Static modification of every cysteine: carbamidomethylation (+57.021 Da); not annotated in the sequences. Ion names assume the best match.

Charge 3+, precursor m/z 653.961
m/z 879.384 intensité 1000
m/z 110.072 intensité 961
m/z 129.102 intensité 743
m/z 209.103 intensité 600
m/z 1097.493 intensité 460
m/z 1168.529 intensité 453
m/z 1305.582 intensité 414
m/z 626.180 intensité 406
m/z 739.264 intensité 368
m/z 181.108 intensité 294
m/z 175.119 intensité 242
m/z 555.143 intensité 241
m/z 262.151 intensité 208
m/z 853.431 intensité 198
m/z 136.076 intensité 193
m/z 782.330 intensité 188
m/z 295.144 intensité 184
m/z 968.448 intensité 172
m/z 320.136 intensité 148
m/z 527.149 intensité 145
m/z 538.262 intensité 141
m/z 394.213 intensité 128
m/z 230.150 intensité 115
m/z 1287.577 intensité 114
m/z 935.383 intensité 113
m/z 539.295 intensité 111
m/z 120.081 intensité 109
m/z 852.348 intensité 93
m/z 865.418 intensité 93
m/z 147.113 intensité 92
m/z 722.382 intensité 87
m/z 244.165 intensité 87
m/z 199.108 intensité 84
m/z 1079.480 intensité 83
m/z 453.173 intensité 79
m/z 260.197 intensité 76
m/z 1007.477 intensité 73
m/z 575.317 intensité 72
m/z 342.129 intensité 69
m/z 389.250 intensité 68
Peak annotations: 175.119 y1; 262.151 y2; 538.262 y4; 782.330 y6; 879.384 y7; 1007.477 y8; 555.143 b4; 626.180 b5; 739.264 b6; 852.348 b7; 935.383 b8-H2O; 527.149 a4; 181.108 internal HA-CO; 209.103 internal HA; 230.150 internal TK; 342.129 internal PED; 110.072 immonium H; 120.081 immonium F
Top candidate: CCN[Ammonia-loss]HALLTKPEDFESR [likely]

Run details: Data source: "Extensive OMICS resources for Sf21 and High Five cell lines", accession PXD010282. The study covers Spodoptera frugiperda and Trichoplusia ni. Experimental condition: strain: Sf21; material: cells; extract: tryptic peptides, high pH reversed-phase prefractionated; method: MaxQuant Andromeda peak list, HCD FTMS. The digestion used trypsin. These are deconvoluted peaks, so an ion of higher charge, the precursor included, can appear at its 1+ m/z.